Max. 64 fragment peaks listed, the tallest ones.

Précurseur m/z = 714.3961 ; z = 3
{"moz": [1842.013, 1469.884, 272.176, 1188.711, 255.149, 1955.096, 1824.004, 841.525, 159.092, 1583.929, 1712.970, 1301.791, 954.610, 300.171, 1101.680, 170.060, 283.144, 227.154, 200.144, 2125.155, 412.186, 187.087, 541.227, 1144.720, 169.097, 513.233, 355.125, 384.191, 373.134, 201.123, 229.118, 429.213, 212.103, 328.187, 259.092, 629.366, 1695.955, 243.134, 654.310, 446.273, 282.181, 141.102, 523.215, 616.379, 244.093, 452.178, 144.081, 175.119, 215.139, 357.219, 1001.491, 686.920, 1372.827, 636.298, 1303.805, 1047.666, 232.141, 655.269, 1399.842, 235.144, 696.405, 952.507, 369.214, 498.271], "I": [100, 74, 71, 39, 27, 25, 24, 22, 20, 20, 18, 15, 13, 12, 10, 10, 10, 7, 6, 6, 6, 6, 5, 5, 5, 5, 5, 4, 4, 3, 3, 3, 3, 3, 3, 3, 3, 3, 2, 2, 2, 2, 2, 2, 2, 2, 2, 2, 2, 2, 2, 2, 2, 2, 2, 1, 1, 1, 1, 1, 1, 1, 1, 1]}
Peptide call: WIEENPALSFLKPGILTGR
Assignment confidence: firm
Lower-ranked matches: -
Calculated monoisotopic mass: 2140.1681 Da
Precursor error: -0.7 ppm
Matched intensity: 82%
Protein match: Antiviral innate immune response receptor RIG-I (Rigi, Q6Q899)
Taxon: Mus musculus
Observed mass: 2140.166 Da
Stretches of unproven order: G14-I15, L16-T17
Assignments:
mz,ion
141.102,internal-PA-28
159.092,W immonium
169.097,internal-PA
175.119,y1
201.123,internal-LS
212.103,internal-NP
215.139,internal-LT
232.141,y2
243.134,internal-IE
244.093,internal-EN
259.092,internal-EE
272.176,a2
282.181,internal-PAL
300.171,b2
355.125,internal-EEN-18
357.219,y7^2
369.214,internal-PALS
373.134,internal-EEN
412.186,internal-ENPA
429.213,b3
446.273,y4
616.379,y6
629.366,internal-PALSFL
655.269,b5-17
686.920,y13^2
696.405,y7-17
841.525,y8
954.610,y9
1101.680,y10
1188.711,y11
1301.791,y12
1372.827,y13
1469.884,y14
1583.929,y15
1695.955,y16-17
1712.970,y16
1824.004,y17-18
1842.013,y17
1955.096,y18

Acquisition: The analysed material came from Mus musculus. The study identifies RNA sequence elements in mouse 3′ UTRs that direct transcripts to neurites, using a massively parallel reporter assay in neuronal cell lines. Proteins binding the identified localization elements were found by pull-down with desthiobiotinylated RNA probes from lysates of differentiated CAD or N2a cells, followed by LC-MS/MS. Conditions of this sample: material: RNA pull-down eluate from differentiated neuronal cell lysate; extract: desthiobiotinylated RNA affinity purification. The protease here was trypsin. Acquisition was done on Q Exactive HF. Processing: isotope clusters collapsed and converted to charge 1; other peaks left as measured.